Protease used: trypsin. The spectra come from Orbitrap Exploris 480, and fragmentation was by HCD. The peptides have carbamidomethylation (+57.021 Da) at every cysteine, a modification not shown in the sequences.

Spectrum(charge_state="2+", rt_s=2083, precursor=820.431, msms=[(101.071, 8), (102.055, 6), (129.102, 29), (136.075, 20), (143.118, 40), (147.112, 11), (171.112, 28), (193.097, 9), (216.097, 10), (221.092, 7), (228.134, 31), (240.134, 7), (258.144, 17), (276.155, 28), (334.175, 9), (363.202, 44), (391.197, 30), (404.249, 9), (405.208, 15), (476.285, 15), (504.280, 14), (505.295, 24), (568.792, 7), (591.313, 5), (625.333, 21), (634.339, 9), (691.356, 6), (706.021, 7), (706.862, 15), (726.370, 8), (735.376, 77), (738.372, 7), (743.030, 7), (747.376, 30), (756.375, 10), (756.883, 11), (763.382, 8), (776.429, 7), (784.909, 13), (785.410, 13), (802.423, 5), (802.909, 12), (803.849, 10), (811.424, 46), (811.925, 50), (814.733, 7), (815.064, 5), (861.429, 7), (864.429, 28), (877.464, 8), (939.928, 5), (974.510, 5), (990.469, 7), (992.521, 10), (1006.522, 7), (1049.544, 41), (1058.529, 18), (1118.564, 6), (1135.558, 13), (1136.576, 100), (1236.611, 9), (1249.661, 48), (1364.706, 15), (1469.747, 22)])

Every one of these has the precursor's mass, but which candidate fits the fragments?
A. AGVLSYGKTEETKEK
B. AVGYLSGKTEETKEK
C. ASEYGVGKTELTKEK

B

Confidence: 0.99
Matched peaks: [(147.112, "y1"), (276.155, "y2"), (404.249, "y3"), (505.295, "y4"), (634.339, "y5"), (763.382, "y6"), (864.429, "y7"), (992.521, "y8"), (1049.544, "y9"), (1136.576, "y10"), (568.792, "y10++"), (1249.661, "y11"), (625.333, "y11++"), (706.862, "y12++"), (1469.747, "y13"), (735.376, "y13++"), (784.909, "y14++"), (171.112, "b2"), (228.134, "b3"), (391.197, "b4"), (504.280, "b5"), (591.313, "b6"), (776.429, "b8"), (1006.522, "b10"), (1135.558, "b11"), (1236.611, "b12"), (1364.706, "b13"), (747.376, "b14++"), (129.102, "y1-H2O"), (258.144, "y2-H2O"), (974.510, "y8-H2O"), (1118.564, "y10-H2O"), (726.370, "y13-H2O++"), (738.372, "b14-H2O++"), (143.118, "a2"), (363.202, "a4"), (476.285, "a5"), (811.424, "parent-H2O++"), (193.097, "internal GY-CO"), (221.092, "internal GY"), (334.175, "internal GYL"), (102.055, "immonium E"), (136.075, "immonium Y"), (785.410, "y14++ M+1"), (811.925, "parent-H2O++ M+1")]